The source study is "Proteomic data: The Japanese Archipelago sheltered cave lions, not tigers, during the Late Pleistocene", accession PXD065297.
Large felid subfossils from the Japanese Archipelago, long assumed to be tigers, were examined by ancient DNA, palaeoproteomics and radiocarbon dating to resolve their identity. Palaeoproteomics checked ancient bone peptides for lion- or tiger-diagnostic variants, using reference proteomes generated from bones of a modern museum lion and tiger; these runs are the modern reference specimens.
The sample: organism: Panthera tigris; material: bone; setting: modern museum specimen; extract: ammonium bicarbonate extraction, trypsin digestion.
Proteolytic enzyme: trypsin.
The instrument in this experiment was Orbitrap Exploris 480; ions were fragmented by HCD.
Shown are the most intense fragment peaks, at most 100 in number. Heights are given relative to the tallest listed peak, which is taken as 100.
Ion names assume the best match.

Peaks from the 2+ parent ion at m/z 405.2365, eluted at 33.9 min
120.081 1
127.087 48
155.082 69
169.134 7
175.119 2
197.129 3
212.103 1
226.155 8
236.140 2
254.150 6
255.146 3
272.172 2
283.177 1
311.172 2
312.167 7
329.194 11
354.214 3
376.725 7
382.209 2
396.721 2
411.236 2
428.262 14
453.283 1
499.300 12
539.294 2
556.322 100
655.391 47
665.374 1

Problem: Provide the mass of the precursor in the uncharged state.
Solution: Multiplying (m/z − 1.00728) by 2 gives a neutral mass of 808.458 Da.

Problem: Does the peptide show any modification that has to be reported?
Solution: None to report.

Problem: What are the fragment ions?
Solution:
mz,ion
556.32,y6
155.08,b2
127.09,a2
655.39,y7
428.26,y4
499.30,y5
329.19,y3
226.16,a3
169.13,internal PV-CO
312.17,y3-NH3
376.73,y8++
254.15,b3
255.15,y2-NH3
354.21,a5
197.13,internal PV
311.17,b4
236.14,b3-H2O
382.21,b5
175.12,y1
411.24,y4-NH3
396.72,parent-NH3++
272.17,y2
539.29,y6-NH3
283.18,a4

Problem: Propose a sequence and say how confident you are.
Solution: GPVGAVGPR (99%)

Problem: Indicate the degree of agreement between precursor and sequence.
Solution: With a calculated m/z of 405.2350, the error comes to +3.6 ppm.